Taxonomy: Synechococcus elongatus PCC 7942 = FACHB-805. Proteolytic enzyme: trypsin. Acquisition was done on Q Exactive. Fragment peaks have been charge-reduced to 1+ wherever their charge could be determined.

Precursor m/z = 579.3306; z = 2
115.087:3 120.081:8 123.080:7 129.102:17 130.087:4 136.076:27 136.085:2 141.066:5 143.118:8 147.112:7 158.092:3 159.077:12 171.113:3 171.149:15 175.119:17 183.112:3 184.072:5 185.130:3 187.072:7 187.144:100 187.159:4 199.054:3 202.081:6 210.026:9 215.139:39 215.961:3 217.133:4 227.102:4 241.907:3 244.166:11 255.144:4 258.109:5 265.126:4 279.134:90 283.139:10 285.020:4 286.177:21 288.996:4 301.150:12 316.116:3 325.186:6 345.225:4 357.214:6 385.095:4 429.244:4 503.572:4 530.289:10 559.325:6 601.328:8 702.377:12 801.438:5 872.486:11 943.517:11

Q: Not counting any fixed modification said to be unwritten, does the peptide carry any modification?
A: No modification to report.

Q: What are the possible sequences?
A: TLAAVTATGQPK, 0.99

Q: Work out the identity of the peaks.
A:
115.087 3 ?
120.081 8 ?
123.080 7 ?
129.102 17 y1-H2O
130.087 4 y1-NH3
136.076 27 ?
136.085 2 ?
141.066 5 internal-TG-H2O
143.118 8 internal-AV-CO
147.112 7 y1
158.092 3 ?
159.077 12 internal-TG
171.113 3 internal-AV
171.149 15 ?
175.119 17 ?
183.112 3 ?
184.072 5 ?
185.130 3 ?
187.072 7 ?
187.144 100 a2
187.159 4 ?
199.054 3 ?
202.081 6 ?
210.026 9 ?
215.139 39 b2
215.961 3 ?
217.133 4 ?
227.102 4 ?
241.907 3 ?
244.166 11 y2
255.144 4 ?
258.109 5 ?
265.126 4 ?
279.134 90 ?
283.139 10 internal-GQP
285.020 4 ?
286.177 21 b3
288.996 4 ?
301.150 12 ?
316.116 3 ?
325.186 6 ?
345.225 4 ?
357.214 6 b4
385.095 4 ?
429.244 4 y4
503.572 4 ?
530.289 10 y5
559.325 6 ?
601.328 8 y6
702.377 12 y7
801.438 5 y8
872.486 11 y9
943.517 11 y10